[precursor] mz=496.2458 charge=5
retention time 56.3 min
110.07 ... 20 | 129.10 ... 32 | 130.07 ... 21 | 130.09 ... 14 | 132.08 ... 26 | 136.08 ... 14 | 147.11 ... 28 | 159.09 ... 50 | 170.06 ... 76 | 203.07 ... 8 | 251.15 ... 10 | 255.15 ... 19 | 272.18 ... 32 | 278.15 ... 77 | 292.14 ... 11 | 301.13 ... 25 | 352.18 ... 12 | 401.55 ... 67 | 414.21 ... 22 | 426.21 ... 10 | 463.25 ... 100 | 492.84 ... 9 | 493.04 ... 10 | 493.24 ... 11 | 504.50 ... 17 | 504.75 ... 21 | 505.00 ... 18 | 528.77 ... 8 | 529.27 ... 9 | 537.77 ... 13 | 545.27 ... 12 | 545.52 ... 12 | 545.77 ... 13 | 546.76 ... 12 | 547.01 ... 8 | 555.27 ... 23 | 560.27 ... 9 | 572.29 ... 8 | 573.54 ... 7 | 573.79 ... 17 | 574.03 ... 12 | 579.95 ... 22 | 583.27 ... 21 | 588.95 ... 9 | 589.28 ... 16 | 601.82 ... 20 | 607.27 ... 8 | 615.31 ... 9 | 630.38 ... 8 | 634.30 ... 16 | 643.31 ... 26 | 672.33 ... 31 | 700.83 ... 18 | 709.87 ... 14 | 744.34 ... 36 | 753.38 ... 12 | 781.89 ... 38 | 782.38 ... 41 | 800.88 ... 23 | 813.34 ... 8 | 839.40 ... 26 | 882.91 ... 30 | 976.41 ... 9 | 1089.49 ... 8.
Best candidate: WIYHLSDGSTDLRTEGRPDMK
Certainty: 0.99
Calculated monoisotopic mass: 2476.1805 Da
Bonds covered: 10 of 20
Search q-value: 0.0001
Precursor neutral mass: 2476.193 Da
Fragment assignments: 147.11 -> y1; 278.15 -> y2; 352.18 -> y6²⁺; 601.82 -> y10²⁺; 401.55 -> y10³⁺; 709.87 -> y12²⁺; 753.38 -> y13²⁺; 781.89 -> y14²⁺; 839.40 -> y15²⁺; 882.91 -> y16²⁺; 588.95 -> y16³⁺; 672.33 -> y18³⁺; 129.10 -> y1-H2O; 130.09 -> y1-NH3; 272.18 -> a2; 492.84 -> precursor-NH3⁵⁺; 414.21 -> int IYH; 426.21 -> int GRPD; 110.07 -> H immonium; 136.08 -> Y immonium; 159.09 -> W immonium; 493.04 -> precursor-NH3⁵⁺ iso1; 493.24 -> precursor-NH3⁵⁺ iso2; 589.28 -> y16³⁺ iso1; 782.38 -> y14²⁺ iso1

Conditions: The peptides result from digestion with trypsin. Peptides were fragmented with HCD and the spectra were recorded on Orbitrap Fusion Lumos.